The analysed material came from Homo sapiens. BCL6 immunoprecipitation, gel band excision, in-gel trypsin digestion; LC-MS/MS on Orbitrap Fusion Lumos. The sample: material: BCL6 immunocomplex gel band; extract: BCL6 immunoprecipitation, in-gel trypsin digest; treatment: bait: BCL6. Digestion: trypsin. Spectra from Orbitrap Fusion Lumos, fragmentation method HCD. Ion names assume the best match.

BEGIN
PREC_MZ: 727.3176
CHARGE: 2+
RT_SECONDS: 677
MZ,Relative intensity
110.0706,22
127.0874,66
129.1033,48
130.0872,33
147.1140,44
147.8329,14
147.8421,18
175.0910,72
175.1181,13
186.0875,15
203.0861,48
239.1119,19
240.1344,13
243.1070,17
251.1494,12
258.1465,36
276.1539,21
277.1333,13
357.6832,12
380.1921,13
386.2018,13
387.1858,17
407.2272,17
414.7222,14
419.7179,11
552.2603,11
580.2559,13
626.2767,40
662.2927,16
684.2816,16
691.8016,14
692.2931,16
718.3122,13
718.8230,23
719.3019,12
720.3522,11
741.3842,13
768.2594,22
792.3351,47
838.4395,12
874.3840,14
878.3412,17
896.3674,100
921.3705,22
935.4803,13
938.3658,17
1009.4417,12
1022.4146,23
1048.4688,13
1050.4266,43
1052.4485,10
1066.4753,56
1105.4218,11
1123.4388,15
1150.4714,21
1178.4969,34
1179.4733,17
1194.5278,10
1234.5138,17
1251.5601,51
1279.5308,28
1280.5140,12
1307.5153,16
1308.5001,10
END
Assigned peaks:
* 896.3674 = y7
* 175.0910 = a2
* 1066.4753 = y9
* 1251.5601 = y11
* 129.1033 = y1-H2O
* 203.0861 = b2
* 792.3351 = b8
* 147.1140 = y1
* 1050.4266 = b10
* 626.2767 = y11++
* 258.1465 = y2-H2O
* 1178.4969 = b11
* 130.0872 = y1-NH3
* 1279.5308 = a12
* 921.3705 = b9
* 276.1539 = y2
* 1234.5138 = y11-NH3
* 387.1858 = y3-NH3
* 878.3412 = y7-H2O
* 1307.5153 = b12
* 662.2927 = y5
* 186.0875 = int. GQ
* 691.8016 = y12++
* 718.3122 = p-H2O++
* 386.2018 = y3-H2O
* 1048.4688 = y9-H2O
* 1009.4417 = y8
* 1194.5278 = y10
First choice: AMGQGLPDEEQEK plus a sodium ion in place of a proton (+21.982 Da), site not determined
Confidence: strong, 90%
Other candidates: none
From protein: Ribosomal biogenesis protein LAS1L (LAS1L, Q9Y4W2); Species: Homo sapiens; Precursor neutral mass: 1452.621 Da